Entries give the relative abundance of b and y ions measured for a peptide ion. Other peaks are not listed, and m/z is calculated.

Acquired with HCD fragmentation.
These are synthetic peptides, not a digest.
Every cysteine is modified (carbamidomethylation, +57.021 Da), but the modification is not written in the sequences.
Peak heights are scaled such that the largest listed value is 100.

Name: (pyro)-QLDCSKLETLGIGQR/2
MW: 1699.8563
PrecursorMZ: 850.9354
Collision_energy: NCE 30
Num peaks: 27
175.119 14 y1
225.123 5 b2
303.178 4 y2
340.150 31 b3
360.199 46 y3
473.283 12 y4
500.181 12 b4
530.305 58 y5
557.833 19 y10++
587.213 6 b5
601.349 12 y11++
643.389 29 y6
681.364 43 y12++
715.308 6 b6
738.877 14 y13++
744.436 66 y7
828.392 32 b7
873.479 98 y8
957.435 19 b8
986.563 100 y9
1058.482 5 b9
1114.658 22 y10
1171.566 4 b10
1201.690 15 y11
1228.588 2 b11
1341.672 4 b12
1526.752 2 b14

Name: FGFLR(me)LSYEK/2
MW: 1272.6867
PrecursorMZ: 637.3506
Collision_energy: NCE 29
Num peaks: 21
147.113 60 y1
205.097 9 b2
276.155 23 y2
318.187 1 b5++
352.166 8 b3
439.219 11 y3
461.771 2 y7++
465.250 1 b4
526.251 8 y4
535.306 17 y8++
563.816 28 y9++
635.366 11 b5
639.335 8 y5
748.450 8 b6
809.452 8 y6
835.482 25 b7
922.536 10 y7
998.546 50 b8
1069.604 6 y8
1126.625 9 y9
1127.588 100 b9

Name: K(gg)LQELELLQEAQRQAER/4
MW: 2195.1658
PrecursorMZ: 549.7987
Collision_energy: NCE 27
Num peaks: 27
175.119 3 y1
307.169 2 b4++
330.183 2 y5++
356.229 4 b2
363.711 2 b5++
372.523 2 y9+++
394.212 2 y6++
410.218 6 y10+++
428.232 6 b6++
429.731 11 y7++
447.913 4 y11+++
484.288 6 b3
484.774 4 b7++
494.252 27 y8++
503.257 1 y4
541.316 2 b8++
558.281 100 y9++
613.330 26 b4
614.322 8 y15+++
614.823 83 y10++
671.365 68 y11++
726.414 14 b5
735.887 49 y12++
792.429 5 y13++
855.457 27 b6
856.950 3 y14++
968.541 15 b7

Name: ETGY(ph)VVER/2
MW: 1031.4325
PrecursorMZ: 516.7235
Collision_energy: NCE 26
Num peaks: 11
175.119 25 y1
231.098 14 b2
304.162 65 y2
401.678 100 y6++
403.230 74 y3
452.202 32 y7++
502.298 93 y4
531.149 2 b4
745.328 30 y5
802.349 86 y6
903.397 6 y7

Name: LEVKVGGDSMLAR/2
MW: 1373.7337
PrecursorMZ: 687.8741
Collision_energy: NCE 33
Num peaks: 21
175.119 16 y1
243.134 57 b2
246.156 3 y2
342.202 13 b3
359.240 2 y3
470.297 5 b4
490.281 2 y4
508.758 3 b10++
517.277 27 y10++
566.811 14 y11++
569.366 15 b5
577.313 24 y5
626.387 2 b6
631.332 4 y12++
692.340 3 y6
749.361 11 y7
806.383 100 y8
905.451 82 y9
1016.508 3 b10
1033.546 27 y10
1132.614 13 y11

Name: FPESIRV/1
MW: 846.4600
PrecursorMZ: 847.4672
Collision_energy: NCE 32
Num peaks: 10
245.128 17 b2
274.187 8 y2
374.171 20 b3
387.271 10 y3
461.203 21 b4
474.303 100 y4
574.287 18 b5
603.346 8 y5
700.399 15 y6
730.388 74 b6

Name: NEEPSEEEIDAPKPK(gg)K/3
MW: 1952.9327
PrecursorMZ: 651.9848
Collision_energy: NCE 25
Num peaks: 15
147.113 1 y1
244.093 24 b2
373.135 18 b3
391.748 1 y6++
486.303 3 y3
570.325 2 y9++
634.846 4 y10++
699.367 2 y11++
711.451 3 y5
742.883 6 y12++
782.488 2 y6
791.410 100 y13++
855.931 25 y14++
897.515 2 y7
920.452 1 y15++

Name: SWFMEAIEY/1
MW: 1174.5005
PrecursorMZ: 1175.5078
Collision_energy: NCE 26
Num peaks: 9
274.119 15 b2
311.124 5 y2
421.187 38 b3
552.228 11 b4
624.288 3 y5
681.270 25 b5
752.307 100 b6
865.391 30 b7
994.434 15 b8

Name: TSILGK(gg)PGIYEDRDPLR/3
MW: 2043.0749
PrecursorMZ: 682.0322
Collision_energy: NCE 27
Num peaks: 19
175.119 5 y1
189.087 8 b2
302.171 12 b3
328.696 1 y5++
385.256 24 y3
386.209 1 y6++
415.255 4 b4
532.262 2 y8++
617.315 2 y10++
656.384 2 y5
665.841 62 y11++
714.414 6 b6
786.910 12 y12++
815.421 100 y13++
830.420 2 b14++
871.963 65 y14++
900.453 2 y7
928.505 15 y15++
972.021 2 y16++

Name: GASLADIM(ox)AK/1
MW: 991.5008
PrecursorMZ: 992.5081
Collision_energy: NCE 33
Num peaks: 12
147.113 11 y1
216.098 33 b3
218.150 20 y2
329.182 21 b4
365.185 100 y3
400.219 20 b5
478.269 58 y4
515.246 53 b6
593.296 37 y5
628.330 24 b7
664.333 14 y6
775.365 11 b8

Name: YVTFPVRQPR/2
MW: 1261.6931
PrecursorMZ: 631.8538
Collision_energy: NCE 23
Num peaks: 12
175.119 43 y1
263.139 100 b2
272.172 46 y2
364.187 65 b3
376.730 33 y6++
400.230 28 y3
450.264 30 y7++
500.788 57 y8++
511.255 22 b4
752.453 28 y6
991.536 33 b8
1000.569 15 y8

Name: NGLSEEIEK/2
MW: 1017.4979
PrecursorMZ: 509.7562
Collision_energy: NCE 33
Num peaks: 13
147.113 57 y1
172.072 39 b2
276.155 20 y2
285.156 29 b3
324.166 8 y5++
372.188 3 b4
389.239 13 y3
424.224 4 y7++
518.282 13 y4
647.325 21 y5
734.357 100 y6
847.441 17 y7
904.462 19 y8